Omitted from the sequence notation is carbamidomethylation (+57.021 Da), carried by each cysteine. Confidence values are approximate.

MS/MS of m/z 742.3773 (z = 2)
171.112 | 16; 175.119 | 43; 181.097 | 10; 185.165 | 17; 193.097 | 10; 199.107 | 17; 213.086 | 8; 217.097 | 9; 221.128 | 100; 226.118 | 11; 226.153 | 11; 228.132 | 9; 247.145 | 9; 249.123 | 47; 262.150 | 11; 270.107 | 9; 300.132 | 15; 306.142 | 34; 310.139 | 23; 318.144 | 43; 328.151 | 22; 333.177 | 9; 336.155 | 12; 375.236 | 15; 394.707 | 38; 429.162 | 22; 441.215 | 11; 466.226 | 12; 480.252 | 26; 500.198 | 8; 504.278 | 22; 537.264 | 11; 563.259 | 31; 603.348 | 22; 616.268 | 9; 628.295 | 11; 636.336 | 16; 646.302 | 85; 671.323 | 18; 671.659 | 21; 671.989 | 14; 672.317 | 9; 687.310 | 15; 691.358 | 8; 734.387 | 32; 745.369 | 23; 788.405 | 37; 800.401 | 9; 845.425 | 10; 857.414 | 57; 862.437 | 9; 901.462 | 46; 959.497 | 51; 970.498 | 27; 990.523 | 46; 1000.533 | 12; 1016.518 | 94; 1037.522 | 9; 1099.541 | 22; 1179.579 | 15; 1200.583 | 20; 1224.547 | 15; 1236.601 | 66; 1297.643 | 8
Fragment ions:
  175.119 y1 +R
  616.268 y4 +YYD
  687.310 y5 +A
  800.401 y6 +L
  857.414 y7 +G
  970.498 y8 +I
  1099.541 y9 +E
  1200.583 y10 +T
  1297.643 y11 +P
Best hit: VSPTEIGLAYYDR, 0.90
PTMs: none
Bonds covered: 9 of 12
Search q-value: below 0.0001
Protein: Transcriptional regulator, LysR family (SPO3592, Q5LMH1)
Order taken from the database: V1-S2, Y10-D12
Looks chimeric with: TFGYGPQMVEISR, 2+, precursor 742.86. Ions: b2 249.123, y2 262.150, b3 306.142, y3 375.236, y4 504.278, y5 603.348, y6 734.387, y8 959.497, y9 1016.518, y10 1179.579, y11 1236.601

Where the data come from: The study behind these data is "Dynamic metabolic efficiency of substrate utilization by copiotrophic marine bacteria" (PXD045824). The study's record names Alteromonas macleodii and Ruegeria pomeroyi DSS-3. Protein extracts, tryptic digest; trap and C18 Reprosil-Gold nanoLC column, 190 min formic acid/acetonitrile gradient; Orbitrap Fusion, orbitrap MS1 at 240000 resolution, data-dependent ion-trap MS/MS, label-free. Sample conditions: strain: DSS-3; material: cells; medium: acetate. Digestion: trypsin. Source instrument: Orbitrap Fusion.